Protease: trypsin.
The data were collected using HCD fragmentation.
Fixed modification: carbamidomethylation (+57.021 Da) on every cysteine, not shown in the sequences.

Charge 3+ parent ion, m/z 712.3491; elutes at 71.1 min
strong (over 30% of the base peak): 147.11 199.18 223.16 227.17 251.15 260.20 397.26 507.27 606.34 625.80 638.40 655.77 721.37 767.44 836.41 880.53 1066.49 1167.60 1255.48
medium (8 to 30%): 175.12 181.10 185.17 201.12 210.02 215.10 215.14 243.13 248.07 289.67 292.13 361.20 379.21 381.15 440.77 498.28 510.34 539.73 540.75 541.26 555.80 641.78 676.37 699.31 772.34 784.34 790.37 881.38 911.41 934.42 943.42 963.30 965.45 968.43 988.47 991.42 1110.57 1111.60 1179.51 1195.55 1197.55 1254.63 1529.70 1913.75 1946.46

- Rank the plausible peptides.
  HIQQVDCSGN(+0.98)DLEQLHIK
How sure: 99%

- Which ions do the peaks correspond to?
  507.27: b4; 606.34: b5; 721.37: b6; 251.15: b2; 767.44: y6; 397.26: y3; 223.16: a2; 1167.60: y10; 880.53: y7; 638.40: y5; 147.11: y1; 260.20: y2; 1255.48: b11; 361.20: b3-H2O; 881.38: b7; 1110.57: y9; 440.77: y7++; 379.21: b3; 968.43: b8; 555.80: y9++; 1254.63: y11; 1529.70: y13; 215.10: int VD; 934.42: y16-NH3++; 498.28: y8++; 243.13: int LE; 510.34: y4; 215.14: int LE-CO; 248.07: int CS

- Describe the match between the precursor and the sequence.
  m/z (calc) = 712.3444; error = +6.6 ppm.

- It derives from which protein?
  Nuclear pore complex protein Nup98-Nup96 (NUP98, P52948), residues 1705 to 1722.

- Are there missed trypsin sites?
  There are none.

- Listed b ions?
  b2, b3, b4, b5, b6, b7, b8 and b11.